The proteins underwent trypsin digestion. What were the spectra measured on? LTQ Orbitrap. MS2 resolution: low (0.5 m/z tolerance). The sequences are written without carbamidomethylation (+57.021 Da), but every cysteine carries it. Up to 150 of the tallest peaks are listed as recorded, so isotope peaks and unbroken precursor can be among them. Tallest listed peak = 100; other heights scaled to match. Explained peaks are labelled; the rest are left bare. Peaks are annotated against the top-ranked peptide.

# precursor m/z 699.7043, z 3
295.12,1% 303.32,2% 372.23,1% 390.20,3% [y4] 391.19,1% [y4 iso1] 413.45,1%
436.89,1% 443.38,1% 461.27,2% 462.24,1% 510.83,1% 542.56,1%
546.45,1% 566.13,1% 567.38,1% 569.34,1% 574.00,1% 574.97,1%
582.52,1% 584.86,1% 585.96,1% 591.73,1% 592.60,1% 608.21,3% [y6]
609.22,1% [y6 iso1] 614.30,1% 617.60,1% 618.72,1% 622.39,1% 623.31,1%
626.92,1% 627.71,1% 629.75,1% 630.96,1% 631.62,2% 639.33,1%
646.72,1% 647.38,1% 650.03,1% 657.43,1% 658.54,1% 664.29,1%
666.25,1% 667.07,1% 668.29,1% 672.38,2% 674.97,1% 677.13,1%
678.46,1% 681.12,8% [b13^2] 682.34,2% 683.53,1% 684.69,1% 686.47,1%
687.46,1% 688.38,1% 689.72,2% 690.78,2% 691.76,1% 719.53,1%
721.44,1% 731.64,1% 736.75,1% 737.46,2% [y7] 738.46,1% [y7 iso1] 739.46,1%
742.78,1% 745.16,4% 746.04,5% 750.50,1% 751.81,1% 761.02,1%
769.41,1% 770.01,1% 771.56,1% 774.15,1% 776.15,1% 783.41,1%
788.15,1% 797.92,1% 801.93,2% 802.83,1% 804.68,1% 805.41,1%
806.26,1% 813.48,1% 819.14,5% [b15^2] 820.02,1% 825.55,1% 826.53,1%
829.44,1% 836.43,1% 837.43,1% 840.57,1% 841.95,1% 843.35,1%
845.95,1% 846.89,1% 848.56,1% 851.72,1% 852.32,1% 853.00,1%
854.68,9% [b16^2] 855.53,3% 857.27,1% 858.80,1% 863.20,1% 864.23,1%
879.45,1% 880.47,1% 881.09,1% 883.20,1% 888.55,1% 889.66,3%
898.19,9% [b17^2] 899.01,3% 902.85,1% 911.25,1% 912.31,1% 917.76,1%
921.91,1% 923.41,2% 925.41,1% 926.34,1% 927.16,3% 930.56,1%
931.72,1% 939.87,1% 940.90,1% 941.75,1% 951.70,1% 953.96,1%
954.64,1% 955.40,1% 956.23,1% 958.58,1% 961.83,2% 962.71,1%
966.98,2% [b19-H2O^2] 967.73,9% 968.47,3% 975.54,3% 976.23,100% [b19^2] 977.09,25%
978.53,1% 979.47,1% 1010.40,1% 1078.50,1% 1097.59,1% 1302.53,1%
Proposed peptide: VHGLANVQAEELVEFASGVK (confidence 99%)
Modifications: none
Chemical formula: C93H149N25O30
Error: +0.4 ppm
Cleavages seen: 6 of 19
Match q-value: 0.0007
Residues the ladder does not order: V1-V13, G18-V19